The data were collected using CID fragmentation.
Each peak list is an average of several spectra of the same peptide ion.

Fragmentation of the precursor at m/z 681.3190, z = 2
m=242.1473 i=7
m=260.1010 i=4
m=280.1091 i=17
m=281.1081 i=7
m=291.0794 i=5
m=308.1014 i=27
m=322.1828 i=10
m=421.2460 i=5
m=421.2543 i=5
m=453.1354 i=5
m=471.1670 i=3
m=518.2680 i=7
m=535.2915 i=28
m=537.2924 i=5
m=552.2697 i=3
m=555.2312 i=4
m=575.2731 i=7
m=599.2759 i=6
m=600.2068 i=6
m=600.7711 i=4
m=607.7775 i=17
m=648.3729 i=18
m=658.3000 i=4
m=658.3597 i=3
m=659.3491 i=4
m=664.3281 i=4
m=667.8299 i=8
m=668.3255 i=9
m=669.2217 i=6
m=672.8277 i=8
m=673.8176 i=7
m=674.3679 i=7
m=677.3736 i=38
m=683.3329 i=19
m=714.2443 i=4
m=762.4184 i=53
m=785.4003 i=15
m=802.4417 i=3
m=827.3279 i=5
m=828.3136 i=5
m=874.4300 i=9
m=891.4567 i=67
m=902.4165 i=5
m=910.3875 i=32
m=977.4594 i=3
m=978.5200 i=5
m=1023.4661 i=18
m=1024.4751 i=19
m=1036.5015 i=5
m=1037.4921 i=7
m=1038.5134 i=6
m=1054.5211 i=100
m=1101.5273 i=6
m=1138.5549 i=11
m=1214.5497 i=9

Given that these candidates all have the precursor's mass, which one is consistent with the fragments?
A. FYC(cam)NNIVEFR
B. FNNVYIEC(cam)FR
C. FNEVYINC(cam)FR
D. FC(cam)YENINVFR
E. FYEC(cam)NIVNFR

It is D, FC(cam)YENINVFR. Tally of matched b and y ions: 5 for A, 3 for B, 3 for C, 14 for D and 9 for E.

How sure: secure, 99%
Identified fragments:
y2 +FR 322.1828
y3 +V 421.2543
y4 +N 535.2915
y5 +I 648.3729
y6 +N 762.4184
y7 +E 891.4567
y8 +Y 1054.5211
y9 +C(cam) 1214.5497
y9++ 607.7775
b2 +FC(cam) 308.1014
b3 +Y 471.1670
b4 +E 600.2068
b5 +N 714.2443
b6 +I 827.3279
y4-NH3 518.2680
y7-NH3 874.4300
y8-H2O 1036.5015
y8-NH3 1037.4921
a2 280.1091
int C(cam)YE 453.1354
a2 isotope 281.1081